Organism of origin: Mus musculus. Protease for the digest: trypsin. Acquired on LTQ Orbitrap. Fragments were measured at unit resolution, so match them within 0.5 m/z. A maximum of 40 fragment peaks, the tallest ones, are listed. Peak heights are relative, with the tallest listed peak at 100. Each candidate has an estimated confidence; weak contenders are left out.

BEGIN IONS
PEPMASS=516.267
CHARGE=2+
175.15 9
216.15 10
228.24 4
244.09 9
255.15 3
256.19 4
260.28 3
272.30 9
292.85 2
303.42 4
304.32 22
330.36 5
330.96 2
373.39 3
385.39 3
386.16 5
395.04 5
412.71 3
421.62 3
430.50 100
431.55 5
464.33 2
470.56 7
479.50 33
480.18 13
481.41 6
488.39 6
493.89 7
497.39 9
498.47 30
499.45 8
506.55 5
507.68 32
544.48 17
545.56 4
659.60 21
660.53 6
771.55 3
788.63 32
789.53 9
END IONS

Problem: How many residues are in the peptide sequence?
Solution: Peptide length = 8 residues.

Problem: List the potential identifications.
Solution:
1. [+57.0215]-DAEDLQKR (fairly high, 85%)

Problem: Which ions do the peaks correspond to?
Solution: 175.15 -> y1, 216.15 -> a2, 244.09 -> b2, 303.42 -> y2, 330.36 -> y5^2, 373.39 -> b3, 395.04 -> y6^2, 430.50 -> y7^2, 488.39 -> b4, 507.68 -> parent-18^2, 544.48 -> y4, 545.56 -> y4 isotope, 659.60 -> y5, 660.53 -> y5 isotope, 771.55 -> y6-17, 788.63 -> y6, 789.53 -> y6 isotope

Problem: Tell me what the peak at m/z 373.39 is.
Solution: You are looking at b3 at m/z 373.39, which corresponds to the first 3 residues (DAE), charge 1+.

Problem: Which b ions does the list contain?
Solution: b2, b3 and b4.